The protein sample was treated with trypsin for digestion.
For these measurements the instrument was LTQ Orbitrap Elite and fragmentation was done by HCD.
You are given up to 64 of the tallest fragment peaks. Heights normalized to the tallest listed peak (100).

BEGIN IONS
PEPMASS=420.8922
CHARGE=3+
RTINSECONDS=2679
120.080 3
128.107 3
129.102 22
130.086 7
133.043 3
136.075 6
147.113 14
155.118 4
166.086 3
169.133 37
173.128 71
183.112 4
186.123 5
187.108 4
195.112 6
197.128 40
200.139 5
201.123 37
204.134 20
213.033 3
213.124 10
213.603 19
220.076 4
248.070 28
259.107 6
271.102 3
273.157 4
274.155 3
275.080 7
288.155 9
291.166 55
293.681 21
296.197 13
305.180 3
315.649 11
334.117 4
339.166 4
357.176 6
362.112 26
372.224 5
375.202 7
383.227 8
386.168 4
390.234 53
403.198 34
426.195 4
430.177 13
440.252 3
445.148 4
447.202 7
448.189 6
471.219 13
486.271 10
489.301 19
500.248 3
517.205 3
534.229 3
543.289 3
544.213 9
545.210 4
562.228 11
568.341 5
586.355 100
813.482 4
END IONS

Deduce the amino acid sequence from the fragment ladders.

A neutral mass of 1259.655 Da follows from the precursor at m/z 420.8922 with charge 3+.

y series, C-terminal residue first, counted from water plus a proton (19.018):
y1 147.113: +128.095 = K
y2 204.134: +57.021 = G
y3 291.166: +87.032 = S
y4 390.234: +99.068 = V
y5 489.301: +99.067 = V
y6 586.355: +97.054 = P
y8 813.482: +227.127 = tentatively A + R, or L/I + N, or Q + V, order unknown
The last y ion falls 447.18 short of MH+, which corresponds to a gap, not read here

The b-ion series, read from the N-terminus, with a start of 1.007 (one proton):
b2 201.123: +200.116 = tentatively L/I + S, or T + V, order unknown
b3 288.155: +87.032 = S
b4 448.189: +160.034 = C(+57.02)
b5 562.228: +114.039 = N

b 562.228 plus y 586.355 differs from the neutral mass plus two protons by 113.09 = L/I

What the steps support is {200.116}SC(cam)NLPVVSGK; they leave the rest open. Mass does not tell L from I, so L stands for either.

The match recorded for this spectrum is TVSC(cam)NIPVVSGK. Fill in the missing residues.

- TV: calculated 200.116, observed 200.116
Whole peptide: calculated 1259.654 Da, measured 1259.655.

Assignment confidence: high
Fragment matches: 147.113 [y1]; 204.134 [y2]; 291.166 [y3]; 390.234 [y4]; 489.301 [y5]; 586.355 [y6]; 293.681 [y6^2]; 813.482 [y8]; 201.123 [b2]; 288.155 [b3]; 448.189 [b4]; 562.228 [b5]; 129.102 [y1-H2O]; 130.086 [y1-NH3]; 186.123 [y2-H2O]; 187.108 [y2-NH3]; 273.157 [y3-H2O]; 372.224 [y4-H2O]; 568.341 [y6-H2O]; 183.112 [b2-H2O]; 430.177 [b4-H2O]; 544.213 [b5-H2O]; 173.128 [a2]; 169.133 [int(PV-CO)]; 197.128 [int(PV)]; 220.076 [int(SC(cam)-CO)]; 248.070 [int(SC(cam))]; 275.080 [int(C(cam)N)]; 296.197 [int(PVV)]; 362.112 [int(SC(cam)N)]; 383.227 [int(PVVS)]; 440.252 [int(PVVSG)]; 133.043 [immonium C(cam)]